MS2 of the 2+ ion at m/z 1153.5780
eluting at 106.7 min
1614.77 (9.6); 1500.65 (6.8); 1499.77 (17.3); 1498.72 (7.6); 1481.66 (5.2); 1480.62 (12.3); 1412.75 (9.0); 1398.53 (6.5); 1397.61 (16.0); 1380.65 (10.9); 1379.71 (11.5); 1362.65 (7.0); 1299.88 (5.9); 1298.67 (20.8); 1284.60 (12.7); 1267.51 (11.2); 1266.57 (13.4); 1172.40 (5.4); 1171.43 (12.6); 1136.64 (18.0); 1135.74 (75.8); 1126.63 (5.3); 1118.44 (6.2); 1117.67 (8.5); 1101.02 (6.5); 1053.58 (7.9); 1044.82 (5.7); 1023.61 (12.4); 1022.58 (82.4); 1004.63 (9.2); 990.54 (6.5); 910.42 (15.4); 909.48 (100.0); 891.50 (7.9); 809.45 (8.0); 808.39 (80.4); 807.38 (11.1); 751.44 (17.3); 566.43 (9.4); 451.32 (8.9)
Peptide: TVDFTQDSNYLLTGGQDK(+304.21), probability 0.99
Modifications: a TMTpro tag on K18; Elemental formula: C94[13C]7H157N23[15N]2O36; Calculated mass: 2305.1399 Da; Error: +0.7 ppm; Share of listed intensity explained: 91%; Species: Homo sapiens; Measured neutral mass: 2305.141 Da
Interpreted peaks: y1 = 451.32 | y2 = 566.43 | y4 = 751.44 | y5 = 808.39 | y6 = 909.48 | y7 = 1022.58 | y8 = 1135.74 | y9 = 1298.67 | y10 = 1412.75 | y11 = 1499.77 | y12 = 1614.77 | y16²⁺ = 1053.58 | b7 = 807.38 | b10 = 1171.43 | b11 = 1284.60 | b12 = 1397.61 | b13 = 1498.72 | y6-H2O = 891.50 | y7-H2O = 1004.63 | y8-H2O = 1117.67 | b9-H2O = 990.54 | b11-H2O = 1266.57 | b12-H2O = 1379.71 | b13-H2O = 1480.62 | y5 isotope = 809.45 | y6 isotope = 910.42 | y7 isotope = 1023.61 | y8 isotope = 1136.64 | b10 isotope = 1172.40 | b12 isotope = 1398.53 | y11 isotope = 1500.65

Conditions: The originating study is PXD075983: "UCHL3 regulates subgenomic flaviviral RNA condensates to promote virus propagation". Source species: Homo sapiens. The sample: strain: HEK293; material: streptavidin pulldown of cell lysate; extract: biotinylated proteins (BASU proximity labelling, streptavidin enrichment); mixed conditions: ZIKV sfRNA-BoxB or control RNA motif, Zika virus or mock infection. Proteins were digested with trypsin. Fragmentation: CID; instrument: Q Exactive HF. Fragment masses are of low resolution, good to about 0.5 m/z.